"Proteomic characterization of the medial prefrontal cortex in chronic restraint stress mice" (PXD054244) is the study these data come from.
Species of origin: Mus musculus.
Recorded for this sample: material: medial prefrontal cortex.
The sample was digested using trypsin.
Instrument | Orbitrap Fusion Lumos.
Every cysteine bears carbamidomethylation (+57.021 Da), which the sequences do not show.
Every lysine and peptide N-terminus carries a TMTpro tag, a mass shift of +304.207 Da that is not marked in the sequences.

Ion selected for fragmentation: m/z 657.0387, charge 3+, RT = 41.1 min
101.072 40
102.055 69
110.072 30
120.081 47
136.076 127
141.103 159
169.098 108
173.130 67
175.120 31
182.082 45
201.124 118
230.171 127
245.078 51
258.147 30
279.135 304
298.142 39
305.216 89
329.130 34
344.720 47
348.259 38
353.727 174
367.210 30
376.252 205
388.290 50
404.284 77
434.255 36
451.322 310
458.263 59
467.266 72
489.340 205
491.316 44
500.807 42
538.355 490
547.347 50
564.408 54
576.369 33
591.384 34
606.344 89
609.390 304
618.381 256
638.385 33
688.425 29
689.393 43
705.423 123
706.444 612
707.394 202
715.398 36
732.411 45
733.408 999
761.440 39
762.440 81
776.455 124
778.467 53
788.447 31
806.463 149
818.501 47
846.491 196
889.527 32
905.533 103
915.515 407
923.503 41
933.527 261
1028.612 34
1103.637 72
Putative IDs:
#1 AIEDISLGCPASK	confident
Theoretical neutral mass: 1968.0847 Da
Bonds covered: 12 of 12
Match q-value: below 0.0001
Protein: Sprouty-related, EVH1 domain-containing protein 1 (Spred1, Q924S8)
Neutral mass: 1968.094 Da
Stretches of unproven order: none
Identified fragments: 102.055 = imm E | 141.103 = internal PA-CO | 169.098 = internal PA | 173.130 = internal IS-CO | 201.124 = internal IS | 245.078 = internal ED | 258.147 = internal SLG | 305.216 = cleaved tag | 329.130 = internal CPA | 344.720 = y4-H2O^2 | 348.259 = a1 | 353.727 = y4^2 | 376.252 = b1 | 451.322 = y1 | 489.340 = b2 | 538.355 = y2 | 591.384 = y3-H2O | 609.390 = y3 | 618.381 = b3 | 688.425 = y4-H2O | 706.444 = y4 | 715.398 = b4-H2O | 733.408 = b4 | 818.501 = a5 | 846.491 = b5 | 905.533 = a6 | 915.515 = b6-H2O | 923.503 = y6 | 933.527 = b6 | 1028.612 = b7-H2O | 1103.637 = b8